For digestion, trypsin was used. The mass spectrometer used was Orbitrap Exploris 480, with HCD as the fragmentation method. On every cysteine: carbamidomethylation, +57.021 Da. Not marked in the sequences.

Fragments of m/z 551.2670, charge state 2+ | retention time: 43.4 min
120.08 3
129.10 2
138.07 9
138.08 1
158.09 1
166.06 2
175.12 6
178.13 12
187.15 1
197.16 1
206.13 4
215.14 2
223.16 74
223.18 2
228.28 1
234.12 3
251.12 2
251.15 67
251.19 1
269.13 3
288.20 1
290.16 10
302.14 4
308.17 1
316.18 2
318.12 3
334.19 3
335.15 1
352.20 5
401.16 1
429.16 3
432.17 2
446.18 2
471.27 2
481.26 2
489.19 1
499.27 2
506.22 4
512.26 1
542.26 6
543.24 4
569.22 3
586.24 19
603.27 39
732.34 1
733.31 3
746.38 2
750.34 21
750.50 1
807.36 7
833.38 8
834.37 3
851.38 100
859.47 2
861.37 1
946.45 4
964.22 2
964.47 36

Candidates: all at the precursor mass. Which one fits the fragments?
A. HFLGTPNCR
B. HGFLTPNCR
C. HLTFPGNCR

C
The b and y ions that match come to 3 for A, 3 for B and 11 for C.

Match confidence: near certain
Fragment ions:
  851.38 y7+
  223.16 a2+
  251.15 b2+
  603.27 y5+
  964.47 y8+
  750.34 y6+
  586.24 y5-NH3+
  833.38 y7-H2O+
  175.12 y1+
  542.26 prec-H2O++
  352.20 b3+
  946.45 y8-H2O+
  302.14 y5++
  506.22 y4+
  429.16 internal PGNC
  733.31 y6-NH3+
  334.19 b3-H2O+
  120.08 imm F
  318.12 y2-NH3+
  269.13 internal PGN
  215.14 internal LT
  481.26 b4-H2O+
  432.17 y3-NH3+
  471.27 a4+
  499.27 b4+
  489.19 y4-NH3+
  335.15 y2+
  187.15 internal LT-CO
  158.09 y1-NH3+